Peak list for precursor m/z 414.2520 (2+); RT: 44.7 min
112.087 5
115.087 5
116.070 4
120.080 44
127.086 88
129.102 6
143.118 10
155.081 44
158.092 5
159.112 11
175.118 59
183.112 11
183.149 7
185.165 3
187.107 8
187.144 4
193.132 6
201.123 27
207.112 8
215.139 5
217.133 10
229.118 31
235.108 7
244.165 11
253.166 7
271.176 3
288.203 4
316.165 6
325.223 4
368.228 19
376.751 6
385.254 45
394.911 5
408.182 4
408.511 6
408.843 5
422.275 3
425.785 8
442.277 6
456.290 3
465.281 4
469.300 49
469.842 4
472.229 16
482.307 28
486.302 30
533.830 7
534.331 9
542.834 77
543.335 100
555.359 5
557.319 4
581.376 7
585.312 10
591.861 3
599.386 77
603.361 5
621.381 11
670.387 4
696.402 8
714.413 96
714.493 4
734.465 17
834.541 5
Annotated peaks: imm. R-NH3 (112.09), y_1-NH3 (158.09), y_1 (175.12), a_2 (201.12), b_2 (229.12), y_2-NH3 (271.18), y_2 (288.20), y_3-NH3 (368.23), y_3 (385.25), y_4 (486.30), y_5-H2O (581.38), y_5 (599.39), y_6-H2O (696.40), y_6 (714.41)
What it could be:
- IDLTPIR 99%
PTMs: none
Elemental formula: C37H66N10O11
Error: -2.2 ppm
Bonds covered: 6 of 6
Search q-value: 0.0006
Observed mass: 826.489 Da
Residues the ladder does not order: none

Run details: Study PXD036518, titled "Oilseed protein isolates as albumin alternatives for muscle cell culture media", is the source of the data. The study tests bulk oilseed protein isolates from rapeseed, cottonseed and soybean as cheap replacements for recombinant albumin in serum-free media for bovine muscle stem cells. The isolates were characterized by shotgun proteomics to relate their protein composition to their function in culture. Conditions of this sample: organism: Brassica napus; material: rapeseed protein isolate; extract: alkaline extraction, acid precipitation, soluble at pH 7.2, ultrafiltration 3 kDa. Proteins were proteolysed with trypsin. The peptide ions were fragmented by HCD; the mass spectrometer was Orbitrap Exploris 480.